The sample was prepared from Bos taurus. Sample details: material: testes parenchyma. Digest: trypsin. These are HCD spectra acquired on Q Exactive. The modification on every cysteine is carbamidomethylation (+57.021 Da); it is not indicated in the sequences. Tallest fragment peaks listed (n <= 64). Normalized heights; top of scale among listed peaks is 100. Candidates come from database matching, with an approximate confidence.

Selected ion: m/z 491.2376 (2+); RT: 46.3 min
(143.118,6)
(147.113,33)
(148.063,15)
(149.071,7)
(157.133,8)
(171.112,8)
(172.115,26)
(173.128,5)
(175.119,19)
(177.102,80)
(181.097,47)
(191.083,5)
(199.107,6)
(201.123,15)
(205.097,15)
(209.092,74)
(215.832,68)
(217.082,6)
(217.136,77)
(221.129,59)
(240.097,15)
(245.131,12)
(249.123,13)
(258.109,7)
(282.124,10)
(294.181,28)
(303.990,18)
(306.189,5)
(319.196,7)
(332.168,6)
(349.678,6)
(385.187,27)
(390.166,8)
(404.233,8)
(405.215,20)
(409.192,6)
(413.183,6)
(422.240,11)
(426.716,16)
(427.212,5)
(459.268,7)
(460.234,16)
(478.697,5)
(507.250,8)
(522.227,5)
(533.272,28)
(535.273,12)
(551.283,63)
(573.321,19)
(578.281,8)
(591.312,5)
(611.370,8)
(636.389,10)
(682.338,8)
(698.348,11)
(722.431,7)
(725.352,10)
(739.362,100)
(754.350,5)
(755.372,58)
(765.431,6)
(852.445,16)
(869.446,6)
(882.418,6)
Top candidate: EPGFEQFK (confidence 99%)
Elemental formula: C46H64N10O14 | Mass error: +0.3 ppm | Backbone bonds with an ion: 7 of 7 | Protein match: Phosphatidylinositol glycan anchor biosynthesis class G (PIGG, A0AAF6DLK5) | Taxon: Bos taurus | Measured neutral mass: 980.461 Da | Order not fixed by the main ion series: none
Ions assigned: {"b2-H2O": 209.092, "y4": 551.283, "y6": 755.372, "y1": 147.113, "y2": 294.181, "y4-H2O": 533.272, "y3-NH3": 405.215, "y7++": 426.716, "y3": 422.240, "y5": 698.348, "a2": 199.107, "b4-H2O": 413.183, "y5++": 349.678}